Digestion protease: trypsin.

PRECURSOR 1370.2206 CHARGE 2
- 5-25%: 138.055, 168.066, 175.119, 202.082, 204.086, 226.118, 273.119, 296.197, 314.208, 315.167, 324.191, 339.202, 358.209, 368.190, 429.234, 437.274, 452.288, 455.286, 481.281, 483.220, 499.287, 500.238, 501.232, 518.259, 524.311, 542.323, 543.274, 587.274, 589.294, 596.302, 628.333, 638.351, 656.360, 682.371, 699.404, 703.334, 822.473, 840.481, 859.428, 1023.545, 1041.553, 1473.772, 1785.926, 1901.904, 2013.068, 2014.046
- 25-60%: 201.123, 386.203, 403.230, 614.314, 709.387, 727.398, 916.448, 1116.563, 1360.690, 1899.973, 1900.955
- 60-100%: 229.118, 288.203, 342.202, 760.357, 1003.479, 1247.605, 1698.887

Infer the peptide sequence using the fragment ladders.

Precursor: m/z 1370.2206; charge: 2+; neutral mass: 2738.427 Da.

y series, C-terminal end first, starting from the mass of water plus a proton (19.018):
y1 175.119: +156.101 = R
y2 288.203: +113.084 = L/I
y3 403.230: +115.027 = D
y4 518.259: +115.029 = D
y5 589.294: +71.035 = A
y6 703.334: +114.040 = N
y7 760.357: +57.023 = G
y8 859.428: +99.071 = V
y9 916.448: +57.020 = G
y10 1003.479: +87.031 = S
y11 1116.563: +113.084 = L/I
y12 1247.605: +131.042 = M
y13 1360.690: +113.085 = L/I
y14 1473.772: +113.082 = L/I
y16 1698.887: +225.115 = a gap that could be P + Q
y17 1785.926: +87.039 = S
y18 1899.973: +114.047 = N
Whole peptide (MH+) minus the last y ion: 839.46 = a gap that this step does not resolve

Here is the b series, read from the N-terminus and starting from a proton (1.007):
b2 229.118: +228.111 = a gap that could be D + L/I, or E + V, or M + P
b3 342.202: +113.084 = L/I
b4 455.286: +113.084 = L/I
b5 542.323: +87.037 = S
b 656.360: +114.037 = perhaps N, or G + G
b 727.398: +71.038 = A
b 840.481: +113.083 = L/I
b 1041.553: +201.072 = a gap that could be N + S

So far the sequence reads <228.111>LLS<114.037>ALNS<225.115>LLMLSGVGNADDLR, with masses in place of the unread parts. I and L are not distinguished.

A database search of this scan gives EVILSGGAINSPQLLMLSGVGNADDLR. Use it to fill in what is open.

Gap 228.111 -> EV (228.111)
Gap 114.037 -> GG (114.043)
Gap 225.115 -> PQ (225.111)
Calculated mass 2738.427 Da; observed 2738.427 Da.

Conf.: secure
Annotation: 288.203 y2+, 1003.479 y10+, 760.357 y7+, 1247.605 y12+, 229.118 b2+, 342.202 b3+, 1698.887 y16+, 1116.563 y11+, 916.448 y9+, 727.398 b8+, 1360.690 y13+, 403.230 y3+, 386.203 y3-NH3+, 1899.973 y18+, 201.123 a2+, 709.387 b8-H2O+, 175.119 y1+, 1785.926 y17+, 324.191 b3-H2O+, 273.119 int. SGGA, 840.481 b9+, 638.351 b7-H2O+, 1473.772 y14+, 455.286 b4+, 656.360 b7+, 589.294 y5+, 859.428 y8+, 1041.553 b11+, 518.259 y4+, 703.334 y6+, 437.274 b4-H2O+, 699.404 a8+, 524.311 b5-H2O+, 542.323 b5+, 501.232 y4-NH3+, 1023.545 b11-H2O+, 202.082 int. NS, 339.202 int. PQL, 226.118 int. PQ, 314.208 a3+, 822.473 b9-H2O+, 315.167 int. INS, 452.288 int. PQLL